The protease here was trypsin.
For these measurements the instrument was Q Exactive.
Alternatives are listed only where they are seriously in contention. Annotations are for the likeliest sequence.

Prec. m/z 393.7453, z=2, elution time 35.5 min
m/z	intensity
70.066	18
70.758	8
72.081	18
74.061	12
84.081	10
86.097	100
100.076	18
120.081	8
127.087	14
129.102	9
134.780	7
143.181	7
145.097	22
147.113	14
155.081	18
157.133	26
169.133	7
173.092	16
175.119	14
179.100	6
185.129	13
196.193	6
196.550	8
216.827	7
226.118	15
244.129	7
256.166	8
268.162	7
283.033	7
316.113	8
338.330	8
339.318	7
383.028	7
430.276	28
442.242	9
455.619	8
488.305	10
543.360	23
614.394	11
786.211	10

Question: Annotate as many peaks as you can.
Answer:
74.061,T immonium
86.097,L/I immonium
145.097,a_2
155.081,b_2-H2O
157.133,internal-AL-CO
173.092,b_2
175.119,y_1
185.129,internal-AL
226.118,b_3-H2O
244.129,b_3
256.166,internal-ALA
430.276,y_4
543.360,y_5
614.394,y_6

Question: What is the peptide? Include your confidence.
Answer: ATALALAR
Assignment confidence: 98%
Could also be: none

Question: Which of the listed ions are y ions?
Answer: y1, y4, y5 and y6.